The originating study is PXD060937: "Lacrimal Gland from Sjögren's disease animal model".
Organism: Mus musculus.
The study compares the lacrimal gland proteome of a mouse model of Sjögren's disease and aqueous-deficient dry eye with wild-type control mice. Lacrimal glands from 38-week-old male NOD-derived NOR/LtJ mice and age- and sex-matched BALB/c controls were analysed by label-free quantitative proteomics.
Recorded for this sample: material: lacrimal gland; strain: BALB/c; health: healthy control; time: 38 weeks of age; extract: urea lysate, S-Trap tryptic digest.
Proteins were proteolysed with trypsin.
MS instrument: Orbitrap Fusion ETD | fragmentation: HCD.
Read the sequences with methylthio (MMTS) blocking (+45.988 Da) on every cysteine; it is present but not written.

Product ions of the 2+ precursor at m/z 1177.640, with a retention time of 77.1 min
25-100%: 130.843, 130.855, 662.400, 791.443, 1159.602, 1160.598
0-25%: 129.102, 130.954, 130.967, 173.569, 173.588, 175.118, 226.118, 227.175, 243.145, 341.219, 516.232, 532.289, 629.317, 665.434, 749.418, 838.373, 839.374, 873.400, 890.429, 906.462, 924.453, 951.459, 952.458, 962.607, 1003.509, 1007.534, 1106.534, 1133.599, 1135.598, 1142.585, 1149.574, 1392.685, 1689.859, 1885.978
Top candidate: ILNKPVPSLPNMDSVFAEAIAK
Match probability: 90%
Also possible: n/a
Formula: C107H176N26O31S | Monoisotopic mass: 2353.2716 Da | Protein: Peroxisomal bifunctional enzyme (Ehhadh, Q9DBM2) | Position in protein: 196-217
Assigned peaks:
| m/z | ion |
|---|---|
| 749.418 | y7 |
| 1392.685 | y13 |
| 1689.859 | y16 +PSL |
| 1885.978 | y18 +PV |
| 1007.534 | y19^2+ +K |
| 227.175 | b2 +IL |
| 341.219 | b3 +N |
| 665.434 | b6 +KPV |
| 962.607 | b9 +PSL |
| 129.102 | y1-18 |